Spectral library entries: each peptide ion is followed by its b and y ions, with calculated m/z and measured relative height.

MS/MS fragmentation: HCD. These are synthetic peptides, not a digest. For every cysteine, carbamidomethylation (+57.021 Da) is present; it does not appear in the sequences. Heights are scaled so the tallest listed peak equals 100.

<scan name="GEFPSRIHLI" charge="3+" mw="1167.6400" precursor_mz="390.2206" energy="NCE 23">
<moz>132.1019 187.0713 245.1860 382.2449 418.2610 462.7379 491.7953 556.3166 835.5148</moz>
<height>14 25 7 19 72 3 100 2 7</height>
<ion>"y1" "b2" "y2" "y3" "y7^2" "b8^2" "y8^2" "y9^2" "y7"</ion>
</scan>

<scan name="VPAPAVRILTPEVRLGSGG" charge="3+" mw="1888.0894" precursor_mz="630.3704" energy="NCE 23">
<moz>197.1284 268.1656 436.2352 459.3002 509.8240 543.3011 762.9465 811.4728 846.9914 871.4632 895.5178 972.5109 1018.6407</moz>
<height>16 17 19 3 8 3 5 100 60 13 20 4 4</height>
<ion>"b2" "b3" "y9^2" "b9^2" "b10^2" "y11^2" "y15^2" "y16^2" "y17^2" "y9" "y18^2" "y10" "b10"</ion>
</scan>

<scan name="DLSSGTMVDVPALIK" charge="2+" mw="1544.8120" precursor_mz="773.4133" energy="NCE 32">
<moz>147.1128 229.1183 260.1969 316.1503 373.2809 541.3708 561.2515 572.3257 640.4392 755.4662 854.5346 985.5751 1086.6228 1143.6442 1230.6763 1317.7083</moz>
<height>16 55 13 15 7 100 7 3 27 56 58 42 19 37 24 18</height>
<ion>"y1" "b2" "y2" "b3" "y3" "y5" "b6" "y11^2" "y6" "y7" "y8" "y9" "y10" "y11" "y12" "y13"</ion>
</scan>

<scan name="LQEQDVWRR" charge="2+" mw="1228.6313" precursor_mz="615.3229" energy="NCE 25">
<moz>175.1190 242.1499 308.6875 331.2201 371.1925 430.2303 494.7516 499.2511 517.2994 528.2671 558.7809 614.2780 616.3678 731.3947 859.4533 988.4959 1055.5269</moz>
<height>49 44 15 4 16 72 15 5 5 3 15 65 100 6 4 7 36</height>
<ion>"y1" "b2" "y4^2" "y2" "b3" "y6^2" "y7^2" "b4" "y3" "b8^2" "y8^2" "b5" "y4" "y5" "y6" "y7" "b8"</ion>
</scan>